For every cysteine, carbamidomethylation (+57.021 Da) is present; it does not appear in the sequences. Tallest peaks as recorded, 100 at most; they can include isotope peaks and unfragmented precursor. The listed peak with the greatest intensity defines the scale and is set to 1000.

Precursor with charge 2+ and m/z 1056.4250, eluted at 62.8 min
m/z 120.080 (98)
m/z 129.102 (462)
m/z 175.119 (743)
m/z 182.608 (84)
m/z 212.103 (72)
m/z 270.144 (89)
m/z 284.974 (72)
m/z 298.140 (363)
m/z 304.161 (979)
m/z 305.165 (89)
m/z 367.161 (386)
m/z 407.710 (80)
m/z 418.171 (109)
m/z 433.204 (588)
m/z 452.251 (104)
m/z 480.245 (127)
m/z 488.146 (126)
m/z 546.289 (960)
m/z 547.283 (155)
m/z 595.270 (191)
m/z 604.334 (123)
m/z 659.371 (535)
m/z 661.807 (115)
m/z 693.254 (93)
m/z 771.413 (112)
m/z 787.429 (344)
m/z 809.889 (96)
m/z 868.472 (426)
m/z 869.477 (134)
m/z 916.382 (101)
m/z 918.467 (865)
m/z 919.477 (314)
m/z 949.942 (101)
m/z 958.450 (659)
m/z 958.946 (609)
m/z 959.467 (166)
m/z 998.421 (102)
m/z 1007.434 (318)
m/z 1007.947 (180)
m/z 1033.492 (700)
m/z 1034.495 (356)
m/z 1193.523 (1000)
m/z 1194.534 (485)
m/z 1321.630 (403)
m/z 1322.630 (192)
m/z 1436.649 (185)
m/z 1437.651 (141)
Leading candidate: S[Phospho]LDS[Phospho]LDKCDMQILEER
Match confidence: very high
Alternatives: nothing close
From protein: Protein furry homolog (Fry, E9Q8I9)
Protein positions: 2495-2510
Taxon: Mus musculus
Observed mass: 2110.835 Da
Residues the ladder does not order: S1-L2, D3-L5
Annotation:
| m/z | ion |
|---|---|
| 175.119 | y1 |
| 298.140 | b3-H3PO4 |
| 304.161 | y2 |
| 305.165 | y2 M+1 |
| 433.204 | y3 |
| 546.289 | y4 |
| 659.371 | y5 |
| 693.254 | b6-H3PO4 |
| 787.429 | y6 |
| 809.889 | y13-H3PO4++ |
| 916.382 | y14++ |
| 918.467 | y7 |
| 919.477 | y7 M+1 |
| 1007.434 | parent-H3PO4++ |
| 1033.492 | y8 |
| 1034.495 | y8 M+1 |
| 1193.523 | y9 |
| 1194.534 | y9 M+1 |
| 1321.630 | y10 |
| 1322.630 | y10 M+1 |
| 1436.649 | y11 |
| 1437.651 | y11 M+1 |

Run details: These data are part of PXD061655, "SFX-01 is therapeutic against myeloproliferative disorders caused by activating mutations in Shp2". The sample is from Mus musculus. Conditions of this sample: material: CD11b+ myeloid bone marrow cells; genotype: Ptpn11 D61G heterozygous; time: 2 h; medium: serum-free medium; extract: TiO2-enriched phosphopeptides. Enzyme: trypsin. Instrument of acquisition: Q Exactive.